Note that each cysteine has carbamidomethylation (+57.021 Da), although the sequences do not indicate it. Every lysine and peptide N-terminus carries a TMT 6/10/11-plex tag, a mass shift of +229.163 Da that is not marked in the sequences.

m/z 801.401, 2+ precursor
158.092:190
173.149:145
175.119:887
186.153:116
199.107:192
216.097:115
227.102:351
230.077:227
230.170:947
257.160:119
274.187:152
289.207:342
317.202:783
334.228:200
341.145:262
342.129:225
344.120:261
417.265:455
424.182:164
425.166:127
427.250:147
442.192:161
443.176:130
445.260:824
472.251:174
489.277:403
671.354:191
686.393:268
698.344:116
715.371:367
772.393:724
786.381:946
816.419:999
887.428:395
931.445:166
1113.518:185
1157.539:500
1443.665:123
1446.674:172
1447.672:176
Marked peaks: 175.119 y1 +R; 274.187 y2 +V; 489.277 y4 +NT; 715.371 y6 +PE; 816.419 y7 +T; 931.445 y8 +D; 1157.539 y10 +PE; 317.202 b1 +S; 445.260 b2 +Q; 671.354 b4 +PE; 786.381 b5 +D; 887.428 b6 +T; 1113.518 b8 +PE; 158.092 y1-NH3; 257.160 y2-NH3; 472.251 y4-NH3; 698.344 y6-NH3; 427.250 b2-H2O; 289.207 a1; 417.265 a2; 199.107 int(TP); 216.097 int(NT); 227.102 int(PE); 341.145 int(PEN); 342.129 int(PED); 442.192 int(TPEN); 443.176 int(PEDT); 230.170 whole tag
Possible sequences:
* SQPEDTPENTVR | 99%
Chemical formula: C63[13C]4H109N18[15N]O26; Calculated mass: 1600.7896 Da; Bonds covered: 8 of 11; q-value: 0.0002; Neutral mass: 1600.787 Da; Residues whose order the peaks leave open: P3-E4, P7-E8, N9-T10

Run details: Species listed for the study: Homo sapiens and Mus musculus. Proteolytic enzyme: trypsin. Instrument used: LTQ Orbitrap. Fragmentation used: HCD.